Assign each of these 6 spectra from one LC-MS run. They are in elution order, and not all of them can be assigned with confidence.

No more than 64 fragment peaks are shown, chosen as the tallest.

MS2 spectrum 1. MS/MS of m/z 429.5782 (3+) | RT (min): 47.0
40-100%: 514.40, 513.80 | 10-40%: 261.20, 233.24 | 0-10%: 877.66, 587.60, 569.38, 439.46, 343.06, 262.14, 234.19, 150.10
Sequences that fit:
1. IFPPKPKDTLM (low, 40%)
2. LFPPKPKDTLM (low, 40%)
I/L variants: identical fragment masses.
Peak annotations (first sequence):
- 150.10: y1
- 513.80: y9(2+)
- 261.20: b2
- 233.24: a2

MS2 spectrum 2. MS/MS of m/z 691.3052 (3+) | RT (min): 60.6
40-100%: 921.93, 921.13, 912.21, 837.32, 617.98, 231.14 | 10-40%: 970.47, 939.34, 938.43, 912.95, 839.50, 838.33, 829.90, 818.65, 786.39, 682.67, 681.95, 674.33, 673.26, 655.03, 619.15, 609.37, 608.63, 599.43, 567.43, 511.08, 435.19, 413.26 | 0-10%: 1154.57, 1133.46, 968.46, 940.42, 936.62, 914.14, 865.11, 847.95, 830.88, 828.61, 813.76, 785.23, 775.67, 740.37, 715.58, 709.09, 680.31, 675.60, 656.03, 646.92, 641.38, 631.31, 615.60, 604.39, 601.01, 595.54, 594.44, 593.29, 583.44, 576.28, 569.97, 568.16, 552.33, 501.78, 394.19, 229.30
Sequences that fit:
1. GGETKM(ox)VETALTPDAC(cam)YPD isolated at M+1 (high, 90%)
Formula: C86H135N21O34S2 | Taxon: Homo sapiens
Peak annotations:
- 231.14: y2
- 394.19: y3
- 740.37: y6
- 837.32: y7
- 938.43: y8
- 511.08: b10(2+)
- 1133.46: b11
- 567.43: b11(2+)
- 617.98: b12(2+)
- 921.13: b17(2+)
- 912.21: b17-H2O(2+)
- 838.33: y7 13C
- 939.34: y8 13C

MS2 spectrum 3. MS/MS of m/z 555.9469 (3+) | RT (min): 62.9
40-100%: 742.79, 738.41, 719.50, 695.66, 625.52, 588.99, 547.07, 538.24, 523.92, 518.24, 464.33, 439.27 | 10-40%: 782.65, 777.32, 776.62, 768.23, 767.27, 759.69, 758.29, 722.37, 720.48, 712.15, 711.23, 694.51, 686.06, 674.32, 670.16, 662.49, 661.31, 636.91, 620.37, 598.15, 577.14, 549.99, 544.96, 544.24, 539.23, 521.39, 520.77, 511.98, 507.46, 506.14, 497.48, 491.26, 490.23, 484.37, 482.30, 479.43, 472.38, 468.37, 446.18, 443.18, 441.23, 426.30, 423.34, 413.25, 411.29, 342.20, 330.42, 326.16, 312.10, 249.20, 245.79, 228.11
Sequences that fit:
1. VVNIAQLSQDDSGRY isolated at M+1 (very high, 99%)
Formula: C70H113N21O26 | Taxon: Homo sapiens
Peak annotations:
- 482.30: y4
- 712.15: y6
- 464.33: y8(2+)
- 520.77: y9(2+)
- 620.37: y11(2+)
- 426.30: b4
- 625.52: b6
- 738.41: b7
- 413.25: b8(2+)
- 742.79: b14(2+)

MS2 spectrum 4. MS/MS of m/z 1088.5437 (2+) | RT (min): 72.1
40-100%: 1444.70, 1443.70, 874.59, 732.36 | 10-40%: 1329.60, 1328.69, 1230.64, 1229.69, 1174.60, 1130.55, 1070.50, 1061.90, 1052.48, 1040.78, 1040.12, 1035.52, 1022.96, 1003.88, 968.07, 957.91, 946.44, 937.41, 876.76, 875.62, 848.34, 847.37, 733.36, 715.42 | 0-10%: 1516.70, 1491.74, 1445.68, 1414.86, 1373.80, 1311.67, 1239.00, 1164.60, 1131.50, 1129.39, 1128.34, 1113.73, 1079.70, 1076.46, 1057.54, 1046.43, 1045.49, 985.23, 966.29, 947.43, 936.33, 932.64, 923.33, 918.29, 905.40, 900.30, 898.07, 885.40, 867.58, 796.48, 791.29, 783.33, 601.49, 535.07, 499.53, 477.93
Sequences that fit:
1. AVAATDC(cam)IAKEVVDPTKC(cam)NL isolated at M+1 (high, 90%)
Formula: C91H155N25O32S2 | Taxon: Bos taurus
Peak annotations:
- 732.36: y6
- 847.37: y7
- 946.44: y8
- 1045.49: y9
- 1174.60: y10
- 1373.80: y12
- 1052.48: y19(2+)
- 1130.55: b11
- 1229.69: b12
- 1328.69: b13
- 1443.70: b14
- 715.42: y6-NH3
- 1311.67: b13-NH3
- 733.36: y6 13C
- 848.34: y7 13C
- 1131.50: b11 13C
- 1230.64: b12 13C
- 1329.60: b13 13C
- 1444.70: b14 13C

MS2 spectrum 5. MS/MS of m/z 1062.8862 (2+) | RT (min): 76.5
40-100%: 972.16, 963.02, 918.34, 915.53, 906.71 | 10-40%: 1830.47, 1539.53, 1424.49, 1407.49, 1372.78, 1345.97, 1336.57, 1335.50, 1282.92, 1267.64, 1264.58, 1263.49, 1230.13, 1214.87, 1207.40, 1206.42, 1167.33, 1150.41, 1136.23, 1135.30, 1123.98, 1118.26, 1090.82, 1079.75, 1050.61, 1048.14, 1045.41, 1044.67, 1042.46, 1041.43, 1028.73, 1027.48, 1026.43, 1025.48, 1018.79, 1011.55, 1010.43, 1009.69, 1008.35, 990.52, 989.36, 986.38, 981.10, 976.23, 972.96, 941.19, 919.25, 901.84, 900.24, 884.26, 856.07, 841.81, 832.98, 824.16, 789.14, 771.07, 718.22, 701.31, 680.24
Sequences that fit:
1. QC(cam)PDGC(cam)AEGC(cam)QC(cam)DSGFLY isolated at M+1 (moderate, 80%)
2. QC(cam)PDGC(cam)AEGC(cam)Q(deam)C(cam)DSGFLY (very low, 5%)
A deamidated peptide is hard to tell from a heavier isotope of the unmodified one.
Taxon: Homo sapiens
Peak annotations (first sequence):
- 701.31: y6
- 989.36: y8
- 1206.42: y10
- 1335.50: y11
- 718.22: b6
- 789.14: b7
- 918.34: b8
- 1135.30: b10
- 1263.49: b11
- 900.24: b8-H2O
- 1118.26: b10-NH3
- 919.25: b8 13C
- 990.52: y8 13C
- 1207.40: y10 13C
- 1264.58: b11 13C
- 1336.57: y11 13C

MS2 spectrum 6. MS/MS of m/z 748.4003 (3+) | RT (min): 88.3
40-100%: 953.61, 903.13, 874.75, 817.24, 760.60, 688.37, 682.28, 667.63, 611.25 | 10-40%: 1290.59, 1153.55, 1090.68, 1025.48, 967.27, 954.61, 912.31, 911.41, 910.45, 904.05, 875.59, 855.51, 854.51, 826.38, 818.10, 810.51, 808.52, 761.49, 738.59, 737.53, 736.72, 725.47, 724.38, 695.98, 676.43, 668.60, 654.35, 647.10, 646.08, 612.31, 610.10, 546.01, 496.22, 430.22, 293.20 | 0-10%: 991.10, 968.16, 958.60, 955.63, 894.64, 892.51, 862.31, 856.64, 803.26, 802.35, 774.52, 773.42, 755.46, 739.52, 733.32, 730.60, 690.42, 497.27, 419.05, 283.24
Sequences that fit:
1. RVVSVLTVVHQDWLN(deam)GKEY (very high, 98%)
Formula: C102H159N27O30 | Precursor mass error: +2.0 ppm | Taxon: Homo sapiens
Peak annotations:
- 496.22: y4
- 611.25: y5
- 724.38: y6
- 910.45: y7
- 1025.48: y8
- 1153.55: y9
- 1290.59: y10
- 646.08: y10(2+)
- 654.35: b6
- 755.46: b7
- 854.51: b8
- 953.61: b9
- 1090.68: b10
- 546.01: b10(2+)
- 610.10: b11(2+)
- 667.63: b12(2+)
- 760.60: b13(2+)
- 817.24: b14(2+)
- 874.75: b15(2+)
- 903.13: b16(2+)
- 967.27: b17(2+)
- 688.37: b18(3+)
- 737.53: b7-H2O
- 497.27: y4 13C
- 612.31: y5 13C
- 855.51: b8 13C
- 954.61: b9 13C

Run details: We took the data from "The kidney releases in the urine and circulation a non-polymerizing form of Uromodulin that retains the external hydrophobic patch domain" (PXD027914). The sample is from Homo sapiens. Sample details: method: Orbitrap Fusion Lumos, chymotrypsin digest, CID. The sample was digested using chymotrypsin. Fragmented using CID. Fragment m/z values are accurate only to about 0.5.